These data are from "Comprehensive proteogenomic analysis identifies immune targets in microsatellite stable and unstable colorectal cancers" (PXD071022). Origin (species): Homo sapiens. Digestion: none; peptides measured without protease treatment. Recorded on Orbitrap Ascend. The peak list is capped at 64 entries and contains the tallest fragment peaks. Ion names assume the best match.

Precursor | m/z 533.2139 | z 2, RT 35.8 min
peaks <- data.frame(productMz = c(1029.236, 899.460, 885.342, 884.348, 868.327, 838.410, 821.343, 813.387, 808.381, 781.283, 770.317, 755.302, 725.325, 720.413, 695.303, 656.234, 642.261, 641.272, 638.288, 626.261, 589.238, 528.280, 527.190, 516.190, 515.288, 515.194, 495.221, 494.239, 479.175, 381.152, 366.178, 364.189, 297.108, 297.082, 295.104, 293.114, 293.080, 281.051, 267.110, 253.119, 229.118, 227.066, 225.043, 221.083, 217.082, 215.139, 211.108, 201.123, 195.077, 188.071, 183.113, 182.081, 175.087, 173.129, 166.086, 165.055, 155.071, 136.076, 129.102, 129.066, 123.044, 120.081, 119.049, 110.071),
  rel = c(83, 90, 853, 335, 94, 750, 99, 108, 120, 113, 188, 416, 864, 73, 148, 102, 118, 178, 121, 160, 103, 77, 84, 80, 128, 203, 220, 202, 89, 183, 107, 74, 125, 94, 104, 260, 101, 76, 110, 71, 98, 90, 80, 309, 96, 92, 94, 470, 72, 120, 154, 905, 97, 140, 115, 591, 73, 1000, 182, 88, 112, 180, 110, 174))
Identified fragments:
110.071 immonium H
136.076 immonium Y
182.081 y1
201.123 a2
211.108 b2-H2O
229.118 b2
293.114 y2-H2O
366.178 b3
495.221 b4
527.190 internal EHEM
626.261 b5
755.302 b6
884.348 b7
Ranking:
1. VEHEMEEY, firm, 99%
Modifications: none | Theoretical neutral mass: 1064.4121 Da | Precursor mass error: +1.1 ppm | Bonds covered: 6 of 7 | Residues the ladder does not order: V1-E2